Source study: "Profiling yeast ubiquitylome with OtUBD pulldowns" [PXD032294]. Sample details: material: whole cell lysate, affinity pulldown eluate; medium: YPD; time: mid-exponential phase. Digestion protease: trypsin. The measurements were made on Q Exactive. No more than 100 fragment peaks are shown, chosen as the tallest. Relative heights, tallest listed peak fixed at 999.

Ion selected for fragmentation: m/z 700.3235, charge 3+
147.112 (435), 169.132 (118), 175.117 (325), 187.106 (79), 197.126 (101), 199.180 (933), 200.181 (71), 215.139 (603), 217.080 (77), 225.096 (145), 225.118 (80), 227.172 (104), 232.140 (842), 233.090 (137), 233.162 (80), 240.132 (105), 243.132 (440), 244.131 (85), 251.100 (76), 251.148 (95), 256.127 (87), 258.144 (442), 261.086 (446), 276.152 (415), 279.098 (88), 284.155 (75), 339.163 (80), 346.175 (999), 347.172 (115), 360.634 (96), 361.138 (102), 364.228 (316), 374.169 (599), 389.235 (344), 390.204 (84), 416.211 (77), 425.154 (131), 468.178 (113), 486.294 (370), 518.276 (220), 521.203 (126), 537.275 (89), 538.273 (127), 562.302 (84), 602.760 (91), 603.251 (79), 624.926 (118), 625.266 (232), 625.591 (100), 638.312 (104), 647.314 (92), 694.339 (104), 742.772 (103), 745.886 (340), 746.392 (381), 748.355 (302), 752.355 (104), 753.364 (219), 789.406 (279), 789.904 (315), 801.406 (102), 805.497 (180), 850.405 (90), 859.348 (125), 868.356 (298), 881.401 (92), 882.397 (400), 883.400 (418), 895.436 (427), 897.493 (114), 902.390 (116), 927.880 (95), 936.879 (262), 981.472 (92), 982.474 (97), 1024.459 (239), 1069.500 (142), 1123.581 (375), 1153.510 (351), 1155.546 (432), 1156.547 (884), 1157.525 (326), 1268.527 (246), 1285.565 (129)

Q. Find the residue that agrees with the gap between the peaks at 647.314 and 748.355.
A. Difference 101.041, in line with threonine (T) (residue mass 101.048).

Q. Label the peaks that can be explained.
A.
147.112 y1 +K
276.152 y2 +E
389.235 y3 +I
518.276 y4 +E
647.314 y5 +E
748.355 y6 +T
895.436 y7 +F
1024.459 y8 +E
1153.510 y9 +E
1268.527 y10 +D
868.356 y14(2+)
936.879 y15(2+) +H
624.926 y15(3+)
227.172 b2 +LI
364.228 b3 +H
694.339 b6 +SNE
416.211 b7(2+) +H
602.760 b10(2+) +DEE
258.144 y2-18
859.348 y14-18(2+)
927.880 y15-18(2+)
339.163 b6-17(2+)
199.180 a2
468.178 internal HSNE
200.181 a2+i
625.266 y15(3+)+i

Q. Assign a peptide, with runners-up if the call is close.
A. LIHSNEHDEEFTEEIEK [0.99]